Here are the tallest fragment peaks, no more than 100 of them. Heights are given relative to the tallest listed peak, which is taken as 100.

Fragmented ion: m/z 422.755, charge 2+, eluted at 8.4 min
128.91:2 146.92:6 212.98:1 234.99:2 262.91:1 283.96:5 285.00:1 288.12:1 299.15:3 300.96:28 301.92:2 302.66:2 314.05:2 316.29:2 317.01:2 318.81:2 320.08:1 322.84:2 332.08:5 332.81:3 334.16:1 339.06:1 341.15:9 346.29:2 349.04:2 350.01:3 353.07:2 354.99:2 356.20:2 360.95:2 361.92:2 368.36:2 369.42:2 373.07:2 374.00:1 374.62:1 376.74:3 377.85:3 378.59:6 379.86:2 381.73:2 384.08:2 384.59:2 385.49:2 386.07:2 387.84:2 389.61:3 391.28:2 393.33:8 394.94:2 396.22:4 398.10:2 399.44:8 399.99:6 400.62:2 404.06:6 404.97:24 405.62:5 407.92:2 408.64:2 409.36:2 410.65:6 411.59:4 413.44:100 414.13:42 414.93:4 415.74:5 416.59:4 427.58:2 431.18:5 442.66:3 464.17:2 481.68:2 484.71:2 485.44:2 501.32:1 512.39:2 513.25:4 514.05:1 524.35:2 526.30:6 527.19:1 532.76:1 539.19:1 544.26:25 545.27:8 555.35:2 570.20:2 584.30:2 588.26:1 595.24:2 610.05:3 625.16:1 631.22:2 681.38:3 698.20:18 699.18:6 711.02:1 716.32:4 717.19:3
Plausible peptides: {"YHLVGKK": "99%"}
Modified residues: none
Molecular formula: C40H65N11O9
Monoisotopic mass: 843.4967 Da
Intensity explained: 43%
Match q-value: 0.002
Protein: C4b-binding protein beta chain (C4BPB, P20851)
Location: 53-59
Taxon: Homo sapiens
Cleavage: one end was not made by the enzyme
Order not fixed by the main ion series: G5-K6
Fragment ions: 146.92 -> y1 +K | 332.08 -> y3 +GK | 431.18 -> y4 +V | 544.26 -> y5 +L | 341.15 -> y6^2+ +H | 300.96 -> b2 +YH | 513.25 -> b4 +LV | 698.20 -> b6 +GK | 413.44 -> parent-18^2+ | 545.27 -> y5 isotope | 699.18 -> b6 isotope

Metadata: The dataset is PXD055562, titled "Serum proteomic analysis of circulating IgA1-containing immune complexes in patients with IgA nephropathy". The sample is from Homo sapiens. Cleaved with trypsin. Instrument | LTQ Orbitrap Velos. Fragment tolerance: 0.5 m/z.